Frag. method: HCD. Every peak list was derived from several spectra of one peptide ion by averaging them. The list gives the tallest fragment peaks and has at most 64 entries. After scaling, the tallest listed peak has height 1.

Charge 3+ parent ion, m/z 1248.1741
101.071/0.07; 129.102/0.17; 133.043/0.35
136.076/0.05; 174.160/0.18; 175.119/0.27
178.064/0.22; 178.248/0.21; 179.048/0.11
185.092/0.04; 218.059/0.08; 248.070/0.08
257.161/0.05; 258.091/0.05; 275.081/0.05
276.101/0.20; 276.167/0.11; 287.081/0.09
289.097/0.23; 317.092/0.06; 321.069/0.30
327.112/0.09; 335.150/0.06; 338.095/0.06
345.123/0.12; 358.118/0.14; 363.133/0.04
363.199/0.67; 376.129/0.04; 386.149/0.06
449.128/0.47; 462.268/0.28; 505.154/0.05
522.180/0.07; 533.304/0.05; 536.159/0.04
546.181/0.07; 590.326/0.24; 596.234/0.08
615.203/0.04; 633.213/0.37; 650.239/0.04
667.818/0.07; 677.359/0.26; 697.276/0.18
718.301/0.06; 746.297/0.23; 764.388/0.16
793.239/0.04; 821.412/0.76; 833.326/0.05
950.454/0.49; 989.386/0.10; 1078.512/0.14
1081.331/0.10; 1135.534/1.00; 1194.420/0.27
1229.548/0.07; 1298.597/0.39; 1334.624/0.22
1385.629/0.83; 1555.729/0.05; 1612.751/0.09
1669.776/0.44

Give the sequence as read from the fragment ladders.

In neutral form, the 3+ precursor at m/z 1248.1741 has a mass of 3741.500 Da.

y series, reading in from the C-terminus, initial value water plus a proton (19.018):
y1 175.119: +156.101 = R
y2 276.167: +101.048 = T
y3 363.199: +87.032 = S
y4 462.268: +99.069 = V
y5 533.304: +71.036 = A
y6 590.326: +57.022 = G
y7 677.359: +87.033 = S
y8 764.388: +87.029 = S
y9 821.412: +57.024 = G
y10 950.454: +129.042 = E
y11 1078.512: +128.058 = Q
y12 1135.534: +57.022 = G
y13 1298.597: +163.063 = Y
y14 1385.629: +87.032 = S
y16 1555.729: +170.100 = perhaps A + V, or G + L/I (order unknown)
y17 1612.751: +57.022 = G
y18 1669.776: +57.025 = G
What is left from the last y ion to MH+: 2072.73 = unidentified residues

The b series is read from the N-terminus and starts from a proton (1.007):
b? 321.069: +320.062 = unidentified residues
b? 449.128: +128.059 = Q
b? 546.181: +97.053 = P
b? 633.213: +87.032 = S
b? 793.239: +160.026 = perhaps C + G (order unknown)
b? 1081.331: +288.092 = unidentified residues
b? 1194.420: +113.089 = L/I

The complement of y 1669.776 lies 879.32 from b 1194.420: unidentified residues

Putting the steps together: [320.062]QPS[160.026][288.092]L[879.32]GG[170.100]SYGQEGSSGAVSTR. This is not a full sequence. Leu and Ile weigh the same, so both are written L.

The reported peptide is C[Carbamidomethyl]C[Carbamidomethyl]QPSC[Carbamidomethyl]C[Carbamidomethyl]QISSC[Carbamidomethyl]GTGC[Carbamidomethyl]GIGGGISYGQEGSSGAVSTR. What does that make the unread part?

320.062 Da is C[Carbamidomethyl]C[Carbamidomethyl], whose residues add up to 320.061.
160.026 Da is C[Carbamidomethyl], whose residues add up to 160.031.
288.092 Da is C[Carbamidomethyl]Q, whose residues add up to 288.089.
879.32 Da is SSC[Carbamidomethyl]GTGC[Carbamidomethyl]GI, whose residues add up to 879.321.
170.100 Da is GI, whose residues add up to 170.106.
Peptide mass: 3741.500 Da (calculated).

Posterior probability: 99%
Peak labels: imm Q 101.071, a_1+ 133.043, imm Y 136.076, y_1+ 175.119, int(PS) 185.092, int(C[Carbamidomethyl]G) 218.059, int(SC[Carbamidomethyl]) 248.070, int(GC[Carbamidomethyl]G) 275.081, y_2+ 276.167, int(C[Carbamidomethyl]Q) 289.097, b_2+ 321.069, int(PSC[Carbamidomethyl]-H2O) 327.112, int(PSC[Carbamidomethyl]) 345.123, y_3+ 363.199, int(C[Carbamidomethyl]GTG) 376.129, int(C[Carbamidomethyl]QP) 386.149, b_3+ 449.128, y_4+ 462.268, int(PSC[Carbamidomethyl]C[Carbamidomethyl]) 505.154, y_5+ 533.304, int(SC[Carbamidomethyl]C[Carbamidomethyl]Q) 536.159, b_4+ 546.181, y_6+ 590.326, b_5-H2O+ 615.203, b_5+ 633.213, y_7+ 677.359, int(PSC[Carbamidomethyl]C[Carbamidomethyl]QI) 746.297, y_8+ 764.388, b_6+ 793.239, y_9+ 821.412, y_10+ 950.454, y_11+ 1078.512, b_8+ 1081.331, y_12+ 1135.534, b_9+ 1194.420, y_13+ 1298.597, y_14+ 1385.629, y_16+ 1555.729, y_17+ 1612.751, y_18+ 1669.776